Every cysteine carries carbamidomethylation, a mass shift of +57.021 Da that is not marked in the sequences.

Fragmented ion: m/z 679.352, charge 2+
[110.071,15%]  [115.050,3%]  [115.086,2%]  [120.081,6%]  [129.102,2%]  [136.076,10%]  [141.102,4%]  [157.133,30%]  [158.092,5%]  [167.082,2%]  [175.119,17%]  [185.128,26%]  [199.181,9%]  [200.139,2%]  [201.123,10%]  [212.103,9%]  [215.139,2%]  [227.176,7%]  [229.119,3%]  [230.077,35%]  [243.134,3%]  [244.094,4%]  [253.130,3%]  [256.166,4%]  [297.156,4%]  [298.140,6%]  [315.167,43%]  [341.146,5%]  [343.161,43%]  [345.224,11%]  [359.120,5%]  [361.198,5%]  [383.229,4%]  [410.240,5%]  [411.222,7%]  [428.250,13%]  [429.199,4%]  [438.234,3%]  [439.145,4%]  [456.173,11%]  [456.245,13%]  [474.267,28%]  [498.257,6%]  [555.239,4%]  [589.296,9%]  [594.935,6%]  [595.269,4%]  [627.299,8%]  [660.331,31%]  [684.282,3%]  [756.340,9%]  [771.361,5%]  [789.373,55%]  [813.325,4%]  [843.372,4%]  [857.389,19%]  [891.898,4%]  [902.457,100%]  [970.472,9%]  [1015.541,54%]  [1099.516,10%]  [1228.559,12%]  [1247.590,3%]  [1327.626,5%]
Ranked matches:
1. GGDIILEADEGLR	confident, 99%
Elemental formula: C57H96N16O22
Matched intensity: 64%
Bonds covered: 10 of 12
Protein's organism: Dehalobacter restrictus
Residues whose order the peaks leave open: G11-L12
Peak annotations:
| m/z | ion |
|---|---|
| 175.12 | y1 +R |
| 345.22 | y3 +GL |
| 474.27 | y4 +E |
| 589.30 | y5 +D |
| 660.33 | y6 +A |
| 789.37 | y7 +E |
| 902.46 | y8 +L |
| 1015.54 | y9 +I |
| 115.05 | b2 +GG |
| 230.08 | b3 +D |
| 343.16 | b4 +I |
| 456.25 | b5 +I |
| 158.09 | y1-17 |
| 771.36 | y7-18 |
| 438.23 | b5-18 |
| 315.17 | a4 |
| 428.25 | a5 |
| 199.18 | internal-II-28 |
| 201.12 | internal-DI-28 |
| 215.14 | internal-LE-28 |
| 227.18 | internal-II |
| 229.12 | internal-DI |
| 243.13 | internal-LE |
| 429.20 | internal-LEAD |
Likely interfering peptide: ALAPNEDVEELTEEHWR [z=3] - b2 185.13, b3 256.17, y2 361.20, y3 498.26, y4 627.30, y5 756.34, y6 857.39, y7 970.47, y8 1099.52, y9 1228.56, y10 1327.63

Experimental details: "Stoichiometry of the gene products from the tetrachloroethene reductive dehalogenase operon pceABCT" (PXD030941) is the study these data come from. The analysed material came from Dehalobacter restrictus. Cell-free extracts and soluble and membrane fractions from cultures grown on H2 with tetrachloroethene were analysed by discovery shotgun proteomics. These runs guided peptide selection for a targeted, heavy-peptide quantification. Cleavage enzyme: trypsin. Fragment spectra were generated by HCD and measured on Orbitrap Exploris 480.